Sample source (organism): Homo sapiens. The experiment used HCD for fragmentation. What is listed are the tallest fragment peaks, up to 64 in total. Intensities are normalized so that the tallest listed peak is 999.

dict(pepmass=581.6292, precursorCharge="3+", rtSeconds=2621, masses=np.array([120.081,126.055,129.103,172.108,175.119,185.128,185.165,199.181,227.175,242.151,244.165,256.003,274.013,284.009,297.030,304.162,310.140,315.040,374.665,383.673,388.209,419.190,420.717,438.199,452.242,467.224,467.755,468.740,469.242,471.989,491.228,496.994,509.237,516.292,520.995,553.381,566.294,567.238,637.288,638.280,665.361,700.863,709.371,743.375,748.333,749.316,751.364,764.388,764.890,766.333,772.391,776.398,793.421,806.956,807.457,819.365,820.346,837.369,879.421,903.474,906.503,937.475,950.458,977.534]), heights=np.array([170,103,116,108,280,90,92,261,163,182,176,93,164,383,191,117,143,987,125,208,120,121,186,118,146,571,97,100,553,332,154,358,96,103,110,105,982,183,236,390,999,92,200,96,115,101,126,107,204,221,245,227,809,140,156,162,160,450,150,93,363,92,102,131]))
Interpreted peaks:
y(1) +R	175.119
y(2) +E	304.162
y(3) +Y	467.224
y(4) +V	566.294
y(5) +V	665.361
y(6) +Q	793.421
y(7) +L	906.503
y(8) +A	977.534
y(13)^2	772.391
b(5)	509.237
b(6) +Q	637.288
b(7) +E	766.333
b(8) +A	837.369
b(9) +L	950.458
y(6)-NH3	776.398
y(6)-H2O^2	388.209
b(5)-H2O	491.228
b(7)-H2O	748.333
b(7)-NH3	749.316
b(8)-H2O	819.365
b(8)-NH3	820.346
a(2)	172.108
int. AL	185.128
int. LQ	242.151
int. PPD	310.140
int. PPDQ	438.199
int. PPDQE	567.238
int. PPDQEA	638.280
Peptide: QAPPDQEALQVVYER
Confidence: very strong
Mods: none
Monoisotopic mass: 1741.8635 Da
Error: +1.3 ppm
Precursor neutral mass: 1741.866 Da
Residues the ladder does not order: Q1-A2, P3-D5